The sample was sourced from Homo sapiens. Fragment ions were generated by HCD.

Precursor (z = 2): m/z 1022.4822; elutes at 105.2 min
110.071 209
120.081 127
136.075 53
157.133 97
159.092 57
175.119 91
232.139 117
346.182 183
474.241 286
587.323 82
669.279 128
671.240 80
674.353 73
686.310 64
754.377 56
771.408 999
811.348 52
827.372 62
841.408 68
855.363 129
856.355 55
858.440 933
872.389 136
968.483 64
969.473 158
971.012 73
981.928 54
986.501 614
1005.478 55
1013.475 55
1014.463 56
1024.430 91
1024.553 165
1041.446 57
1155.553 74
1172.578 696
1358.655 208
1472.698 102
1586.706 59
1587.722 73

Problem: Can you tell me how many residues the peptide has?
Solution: A total of 18 residues.

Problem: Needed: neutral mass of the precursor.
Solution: A neutral mass of 2042.950 Da follows from (m/z − 1.00728) × 2.

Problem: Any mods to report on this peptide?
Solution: None to report.

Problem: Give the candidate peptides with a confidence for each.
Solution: AIDGTNNWWQSPSIQNGR
How sure: 99%
Not ruled out: nothing close

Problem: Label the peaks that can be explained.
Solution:
ion	m/z
y(1)	175.119
y(2)	232.139
y(3)	346.182
y(4)	474.241
y(5)	587.323
y(6)	674.353
y(7)	771.408
y(8)	858.440
y(9)	986.501
y(10)	1172.578
y(11)	1358.655
y(12)	1472.698
b(7)	686.310
b(8)	872.389
y(7)-NH3	754.377
y(8)-NH3	841.408
y(9)-H2O	968.483
y(9)-NH3	969.473
y(10)-NH3	1155.553
b(7)-NH3	669.279
b(8)-NH3	855.363
b(9)-NH3	1041.446
a(2)	157.133
parent-H2O^2	1013.475
Imm-W	159.092

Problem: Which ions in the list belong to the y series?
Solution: y1, y2, y3, y4, y5, y6, y7, y8, y9, y10, y11 and y12.

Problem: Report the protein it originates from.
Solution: Laminin subunit alpha-1 (LAMA1, P25391), residues 85 to 102.

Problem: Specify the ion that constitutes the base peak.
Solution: m/z 771.408 is labelled y(7), which refers to the last 7 residues (PSIQNGR), charge 1+.

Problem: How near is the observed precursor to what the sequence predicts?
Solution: The calculated value is m/z 1022.4852, and the resulting error is -2.9 ppm.